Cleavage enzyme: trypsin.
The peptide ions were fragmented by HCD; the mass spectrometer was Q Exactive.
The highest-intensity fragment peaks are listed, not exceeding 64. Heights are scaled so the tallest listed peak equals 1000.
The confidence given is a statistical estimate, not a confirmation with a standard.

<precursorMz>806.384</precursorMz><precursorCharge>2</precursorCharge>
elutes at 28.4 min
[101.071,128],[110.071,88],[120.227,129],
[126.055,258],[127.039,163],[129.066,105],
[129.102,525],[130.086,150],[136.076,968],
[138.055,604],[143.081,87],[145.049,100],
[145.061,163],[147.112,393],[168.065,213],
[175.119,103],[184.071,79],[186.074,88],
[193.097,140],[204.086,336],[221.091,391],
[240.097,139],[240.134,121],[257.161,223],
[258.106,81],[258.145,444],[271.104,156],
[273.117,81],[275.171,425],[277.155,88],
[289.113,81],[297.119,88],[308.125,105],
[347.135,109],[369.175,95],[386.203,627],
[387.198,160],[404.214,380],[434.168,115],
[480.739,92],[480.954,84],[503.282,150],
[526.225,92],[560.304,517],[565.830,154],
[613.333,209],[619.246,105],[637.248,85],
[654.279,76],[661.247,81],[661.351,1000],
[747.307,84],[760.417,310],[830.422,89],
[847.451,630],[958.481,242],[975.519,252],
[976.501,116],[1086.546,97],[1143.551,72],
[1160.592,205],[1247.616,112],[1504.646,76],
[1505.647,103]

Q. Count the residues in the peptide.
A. Residues: 16.

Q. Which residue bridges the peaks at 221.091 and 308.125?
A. The peaks are 87.034 apart, matching serine (S) with residue mass 87.032.

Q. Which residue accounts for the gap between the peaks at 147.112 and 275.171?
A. The distance between the peaks is 128.059, which fits the residue mass of glutamine (Q), 128.059.

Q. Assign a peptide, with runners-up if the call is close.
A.
  YGSGSGQQSVTGVEQK: 0.99

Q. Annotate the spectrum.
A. 147.11 is y1 | 275.17 is y2 | 404.21 is y3 | 503.28 is y4 | 560.30 is y5 | 661.35 is y6 | 760.42 is y7 | 847.45 is y8 | 975.52 is y9 | 1160.59 is y11 | 1247.62 is y12 | 221.09 is b2 | 308.13 is b3 | 129.10 is y1-H2O | 130.09 is y1-NH3 | 257.16 is y2-H2O | 258.15 is y2-NH3 | 386.20 is y3-H2O | 830.42 is y8-NH3 | 958.48 is y9-NH3 | 1086.55 is y10-NH3 | 1143.55 is y11-NH3 | 347.14 is b4-H2O | 434.17 is b5-H2O | 619.25 is b7-H2O | 747.31 is b8-H2O | 193.10 is a2 | 145.06 is int. GS | 240.10 is int. EQ-H2O | 258.11 is int. EQ | 273.12 is int. SGQ | 289.11 is int. GSGS | 101.07 is Imm-Q | 136.08 is Imm-Y

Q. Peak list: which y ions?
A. y1, y2, y3, y4, y5, y6, y7, y8, y9, y11 and y12.

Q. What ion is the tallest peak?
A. The signal at m/z 661.351 corresponds to y6, namely the last 6 residues (TGVEQK), charge 1+.

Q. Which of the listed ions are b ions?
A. b2 and b3.